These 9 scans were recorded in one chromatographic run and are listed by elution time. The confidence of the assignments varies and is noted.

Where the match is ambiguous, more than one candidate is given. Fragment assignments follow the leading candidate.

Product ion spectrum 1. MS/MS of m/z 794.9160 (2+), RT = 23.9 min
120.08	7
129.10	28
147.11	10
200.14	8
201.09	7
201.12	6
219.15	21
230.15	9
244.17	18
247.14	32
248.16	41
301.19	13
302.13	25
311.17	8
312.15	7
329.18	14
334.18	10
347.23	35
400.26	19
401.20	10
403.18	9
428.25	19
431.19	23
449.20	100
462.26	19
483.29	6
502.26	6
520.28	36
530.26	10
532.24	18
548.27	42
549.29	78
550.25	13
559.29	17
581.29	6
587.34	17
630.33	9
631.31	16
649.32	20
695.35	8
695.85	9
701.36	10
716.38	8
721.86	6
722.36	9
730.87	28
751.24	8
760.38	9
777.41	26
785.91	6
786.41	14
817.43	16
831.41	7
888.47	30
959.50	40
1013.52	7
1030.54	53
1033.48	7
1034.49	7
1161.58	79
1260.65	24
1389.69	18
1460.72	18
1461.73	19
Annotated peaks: y1 = 147.11, y4 = 587.34, y5 = 716.38, y6 = 817.43, y7 = 888.47, y8 = 959.50, y9 = 1030.54, y10 = 1161.58, y10 2+ = 581.29, y11 = 1260.65, y12 = 1389.69, y12 2+ = 695.35, y13 = 1460.72, y13 2+ = 730.87, b2 = 200.14, b3 = 329.18, b4 = 428.25, b5 = 559.29, b6 = 630.33, b7 = 701.36, b13 2+ = 721.86, y1-H2O = 129.10, y9-NH3 = 1013.52, b3-H2O = 311.17, b3-NH3 = 312.15, a3 = 301.19, a4 = 400.26, precursor-H2O 2+ = 785.91, precursor-NH3 2+ = 786.41, int(AE) = 201.09, int(ATE) = 302.13, int(AEVM) = 431.19, immonium F = 120.08, y12 2+ isotope = 695.85, b13 2+ isotope = 722.36, y13 isotope = 1461.73
Sequence: KAEVMAAATEHFRK, very high

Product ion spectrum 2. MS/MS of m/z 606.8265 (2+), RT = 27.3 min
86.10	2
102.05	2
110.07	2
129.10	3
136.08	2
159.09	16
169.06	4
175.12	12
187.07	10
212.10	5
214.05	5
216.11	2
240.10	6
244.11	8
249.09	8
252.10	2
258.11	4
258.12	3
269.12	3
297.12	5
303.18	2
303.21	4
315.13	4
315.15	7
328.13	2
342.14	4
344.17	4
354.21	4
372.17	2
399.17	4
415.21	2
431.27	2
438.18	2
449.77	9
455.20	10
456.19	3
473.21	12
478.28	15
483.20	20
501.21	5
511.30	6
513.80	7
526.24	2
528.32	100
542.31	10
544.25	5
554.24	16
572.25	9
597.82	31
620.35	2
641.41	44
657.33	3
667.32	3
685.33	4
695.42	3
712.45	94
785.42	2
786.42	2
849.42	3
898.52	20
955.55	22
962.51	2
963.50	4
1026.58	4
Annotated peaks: y1 = 175.12, y2 = 303.21, y3 = 431.27, y4 = 528.32, y5 = 641.41, y6 = 712.45, y7 = 898.52, y7 2+ = 449.77, y8 = 955.55, y8 2+ = 478.28, y9 = 1026.58, y9 2+ = 513.80, y10 2+ = 542.31, b2 = 187.07, b3 = 258.11, b4 = 315.13, b5 = 501.21, b6 = 572.25, b7 = 685.33, y4-NH3 = 511.30, y6-NH3 = 695.42, b2-H2O = 169.06, b3-H2O = 240.10, b4-H2O = 297.12, b5-H2O = 483.20, b6-H2O = 554.24, b7-H2O = 667.32, a1 = 102.05, a5 = 473.21, a6 = 544.25, a7 = 657.33, precursor-H2O 2+ = 597.82, int(GW-CO) = 216.11, int(GW) = 244.11, int(WA) = 258.12, int(AGW) = 315.15, int(PQK) = 354.21, int(GAGW) = 372.17, immonium L/I = 86.10, immonium W = 159.09
Sequence: EGAGWALPQKR, very high

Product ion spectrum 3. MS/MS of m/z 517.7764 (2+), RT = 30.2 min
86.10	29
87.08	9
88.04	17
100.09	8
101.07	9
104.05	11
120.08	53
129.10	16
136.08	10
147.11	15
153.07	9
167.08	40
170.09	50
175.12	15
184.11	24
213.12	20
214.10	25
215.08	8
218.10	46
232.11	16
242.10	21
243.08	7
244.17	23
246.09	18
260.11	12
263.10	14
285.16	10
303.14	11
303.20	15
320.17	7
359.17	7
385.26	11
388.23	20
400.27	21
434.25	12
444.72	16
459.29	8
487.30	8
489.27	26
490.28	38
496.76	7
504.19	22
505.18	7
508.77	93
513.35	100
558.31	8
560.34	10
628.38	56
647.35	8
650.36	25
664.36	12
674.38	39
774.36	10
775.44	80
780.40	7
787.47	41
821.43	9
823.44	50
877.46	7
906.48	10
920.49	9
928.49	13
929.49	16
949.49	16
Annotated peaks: y1 = 147.11, y2 = 244.17, y3 = 400.27, y4 = 513.35, y5 = 628.38, y6 = 775.44, y6 2+ = 388.23, y7 = 906.48, b2 = 260.11, b7 2+ = 444.72, y1-H2O = 129.10, b2-H2O = 242.10, b2-NH3 = 243.08, b4-H2O = 504.19, b4-NH3 = 505.18, b6-NH3 = 774.36, a1 = 101.07, a2 = 232.11, precursor-H2O 2+ = 508.77, int(FD) = 263.10, immonium L/I = 86.10, immonium D = 88.04, immonium M = 104.05, immonium F = 120.08
Sequence: QMFDLRPK, very high
Looks chimeric with: NMLNTGVGVK, 2+, precursor 516.78. Ions: b2 = 246.09, y3 = 303.20, b3 = 359.17, y5 = 459.29, y6 = 560.34, y7 = 674.38, y8 = 787.47

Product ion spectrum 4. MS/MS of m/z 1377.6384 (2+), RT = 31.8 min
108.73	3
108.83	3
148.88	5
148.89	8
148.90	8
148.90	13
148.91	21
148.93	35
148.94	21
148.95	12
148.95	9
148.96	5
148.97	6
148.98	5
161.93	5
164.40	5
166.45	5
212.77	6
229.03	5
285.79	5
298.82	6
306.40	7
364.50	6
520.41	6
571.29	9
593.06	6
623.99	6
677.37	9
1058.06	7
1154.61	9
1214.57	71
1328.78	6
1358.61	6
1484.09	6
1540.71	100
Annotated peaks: y9 = 1214.57, b14 = 1540.71
Sequence: DFPEYLAAKTAFDAYNNYEENLR, low

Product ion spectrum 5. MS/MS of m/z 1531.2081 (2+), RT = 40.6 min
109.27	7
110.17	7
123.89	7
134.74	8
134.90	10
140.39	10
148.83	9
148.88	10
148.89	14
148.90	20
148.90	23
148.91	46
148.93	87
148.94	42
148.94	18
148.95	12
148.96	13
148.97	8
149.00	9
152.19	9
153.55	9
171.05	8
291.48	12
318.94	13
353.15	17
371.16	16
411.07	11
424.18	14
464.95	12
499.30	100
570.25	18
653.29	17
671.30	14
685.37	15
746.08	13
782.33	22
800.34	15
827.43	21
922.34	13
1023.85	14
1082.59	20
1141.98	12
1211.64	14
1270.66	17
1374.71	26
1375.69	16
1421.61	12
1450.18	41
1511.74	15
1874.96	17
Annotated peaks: y6 = 653.29, y7 = 782.33, b4 = 371.16, b4-H2O = 353.15
Sequence: ASDPTFDHQAVYSFTQTAKAIEDGYNGK, low

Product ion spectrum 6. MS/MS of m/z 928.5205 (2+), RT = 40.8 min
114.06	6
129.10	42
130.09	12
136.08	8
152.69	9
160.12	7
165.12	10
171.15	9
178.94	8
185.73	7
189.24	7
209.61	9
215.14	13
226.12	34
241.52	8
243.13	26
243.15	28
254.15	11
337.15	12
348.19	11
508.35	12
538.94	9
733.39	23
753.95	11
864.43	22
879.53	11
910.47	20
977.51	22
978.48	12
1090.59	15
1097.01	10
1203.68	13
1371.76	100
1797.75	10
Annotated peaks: y4 = 348.19, y8 = 733.39, y9 = 864.43, y10 = 977.51, y11 = 1090.59, y12 = 1203.68, y14 = 1371.76, b2 = 243.13, b8 = 879.53, y1-H2O = 129.10, y1-NH3 = 130.09, a2 = 215.14, int(NK) = 243.15, int(PAIIL) = 508.35
Sequence: LENKPAIILMSGLQGSGK, high

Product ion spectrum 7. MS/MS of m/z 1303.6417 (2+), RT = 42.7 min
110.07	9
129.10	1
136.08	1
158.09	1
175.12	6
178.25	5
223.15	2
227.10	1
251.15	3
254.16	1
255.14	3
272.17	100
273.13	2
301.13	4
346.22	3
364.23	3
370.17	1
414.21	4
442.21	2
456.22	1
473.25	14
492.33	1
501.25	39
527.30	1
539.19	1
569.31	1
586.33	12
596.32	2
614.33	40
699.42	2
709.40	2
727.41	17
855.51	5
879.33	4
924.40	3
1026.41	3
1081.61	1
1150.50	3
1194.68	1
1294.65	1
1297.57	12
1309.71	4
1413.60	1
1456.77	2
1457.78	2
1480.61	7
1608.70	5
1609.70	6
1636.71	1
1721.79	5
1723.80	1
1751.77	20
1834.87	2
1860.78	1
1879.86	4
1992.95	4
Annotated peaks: y1 = 175.12, y2 = 272.17, y8 = 924.40, y10 = 1150.50, y11 = 1297.57, y15 = 1751.77, y16 = 1879.86, y17 = 1992.95, b4 = 501.25, b5 = 614.33, b6 = 727.41, b7 = 855.51, b9 = 1081.61, b10 = 1194.68, b11 = 1309.71, b12 = 1456.77, y1-NH3 = 158.09, y2-H2O = 254.16, y2-NH3 = 255.14, y3-NH3 = 370.17, y14-H2O = 1636.71, b5-H2O = 596.32, b6-H2O = 709.40, a4 = 473.25, a5 = 586.33, a6 = 699.42, int(HI-CO) = 223.15, int(PE) = 227.10, int(HI) = 251.15, int(YH-CO) = 273.13, int(YH) = 301.13, int(HII) = 364.23, int(LYH) = 414.21, int(HIIK) = 492.33, int(LYHI) = 527.30, immonium H = 110.07, immonium Y = 136.08, b12 isotope = 1457.78
Sequence: SLYHIIKPEIDFPEGTSEYDPR, very high

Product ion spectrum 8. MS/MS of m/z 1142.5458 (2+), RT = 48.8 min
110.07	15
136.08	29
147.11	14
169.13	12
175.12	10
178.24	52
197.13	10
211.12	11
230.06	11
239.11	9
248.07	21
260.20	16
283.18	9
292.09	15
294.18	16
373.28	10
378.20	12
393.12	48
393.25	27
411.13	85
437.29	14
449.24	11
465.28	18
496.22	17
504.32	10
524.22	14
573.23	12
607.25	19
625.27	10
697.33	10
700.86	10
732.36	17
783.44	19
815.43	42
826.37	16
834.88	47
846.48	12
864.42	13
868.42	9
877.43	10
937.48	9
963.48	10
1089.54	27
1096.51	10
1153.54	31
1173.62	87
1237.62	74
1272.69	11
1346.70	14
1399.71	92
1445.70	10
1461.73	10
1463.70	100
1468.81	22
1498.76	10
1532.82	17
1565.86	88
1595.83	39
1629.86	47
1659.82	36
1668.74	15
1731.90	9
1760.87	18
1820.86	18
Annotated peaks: y1 = 147.11, y7 = 868.42, y9 = 1096.51, y10 = 1153.54, y14 = 1463.70, y14 2+ = 732.36, y16 = 1659.82, y17 = 1760.87, y18 2+ = 937.48, b2 = 248.07, b3 = 411.13, b4 = 524.22, b5 = 625.27, y10-CH4SO = 1089.54, y14-CH4SO = 1399.71, y14-H2O = 1445.70, y16-CH4SO = 1595.83, b2-H2O = 230.06, b3-H2O = 393.12, b5-H2O = 607.25, a4 = 496.22, int(PVP) = 294.18, int(YIT) = 378.20, immonium Y = 136.08
Sequence: C[+57.0215]SYITPVPGGVGPMTIC[+57.0215]SLM[+15.9949]K, moderate; C[+57.0215]SYITPVPGGVGPM[+15.9949]TIC[+57.0215]SLMK, very low

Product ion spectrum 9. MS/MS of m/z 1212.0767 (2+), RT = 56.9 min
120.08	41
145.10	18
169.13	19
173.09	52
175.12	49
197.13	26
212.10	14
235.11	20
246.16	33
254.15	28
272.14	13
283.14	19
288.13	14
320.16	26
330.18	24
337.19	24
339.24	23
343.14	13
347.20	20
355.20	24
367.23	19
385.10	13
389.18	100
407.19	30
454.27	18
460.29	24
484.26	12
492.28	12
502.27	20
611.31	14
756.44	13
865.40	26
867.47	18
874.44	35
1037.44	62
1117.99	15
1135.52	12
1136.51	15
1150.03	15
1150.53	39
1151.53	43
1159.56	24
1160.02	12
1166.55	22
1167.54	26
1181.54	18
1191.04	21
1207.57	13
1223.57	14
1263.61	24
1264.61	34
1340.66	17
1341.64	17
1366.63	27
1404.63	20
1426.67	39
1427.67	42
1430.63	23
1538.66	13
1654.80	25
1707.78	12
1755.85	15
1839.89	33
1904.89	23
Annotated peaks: y1 = 175.12, y6 = 865.40, y8 = 1037.44, y9 = 1150.53, y10 = 1263.61, y11 = 1426.67, a2 = 288.13, immonium F = 120.08, y9 isotope = 1151.53, y10 isotope = 1264.61, y11 isotope = 1427.67
Sequence: EWAPNATNIYLIGDFNNWER, low; EWAPNATNLYLIGDFNNWER, low

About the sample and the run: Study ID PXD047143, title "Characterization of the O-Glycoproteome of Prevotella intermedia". Species: Prevotella intermedia ATCC 25611 = DSM 20706. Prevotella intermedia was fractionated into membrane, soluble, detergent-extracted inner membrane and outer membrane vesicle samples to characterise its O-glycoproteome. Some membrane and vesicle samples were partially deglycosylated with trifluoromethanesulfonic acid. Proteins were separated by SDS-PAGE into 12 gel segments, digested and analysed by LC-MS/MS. The peptides result from digestion with trypsin. Instrument of acquisition: Orbitrap Fusion Lumos.